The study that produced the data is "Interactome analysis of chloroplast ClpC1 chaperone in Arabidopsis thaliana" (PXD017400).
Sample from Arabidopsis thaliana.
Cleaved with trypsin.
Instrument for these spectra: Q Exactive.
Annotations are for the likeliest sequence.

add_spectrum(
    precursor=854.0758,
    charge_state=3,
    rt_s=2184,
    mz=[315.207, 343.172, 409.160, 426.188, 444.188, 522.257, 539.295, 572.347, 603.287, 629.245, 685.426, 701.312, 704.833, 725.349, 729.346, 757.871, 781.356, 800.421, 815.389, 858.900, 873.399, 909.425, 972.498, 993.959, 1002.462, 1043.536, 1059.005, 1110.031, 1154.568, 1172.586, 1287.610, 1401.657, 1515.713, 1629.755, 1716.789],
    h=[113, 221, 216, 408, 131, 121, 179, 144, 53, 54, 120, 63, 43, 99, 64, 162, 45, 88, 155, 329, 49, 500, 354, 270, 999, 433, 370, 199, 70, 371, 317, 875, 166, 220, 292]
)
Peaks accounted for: 315.21 = y3, 572.35 = y5, 685.43 = y6, 972.50 = y9, 1043.54 = y10, 1172.59 = y11, 1287.61 = y12, 1401.66 = y13, 757.87 = y14²⁺, 1629.76 = y15, 815.39 = y15²⁺, 1716.79 = y16, 858.90 = y16²⁺, 909.43 = y17²⁺, 1002.46 = y18²⁺, 1059.01 = b19²⁺, 1154.57 = y11-H2O, 993.96 = y18-NH3²⁺, 725.35 = b6-H2O
Interpretation: DNLTLWTSDLNDEAGDDIKEAPK
Probability: 0.99
Not ruled out: nothing close
Mods: none
Formula: C109H170N28O43
Mass error: +3.1 ppm
Backbone bonds with an ion: 14 of 22
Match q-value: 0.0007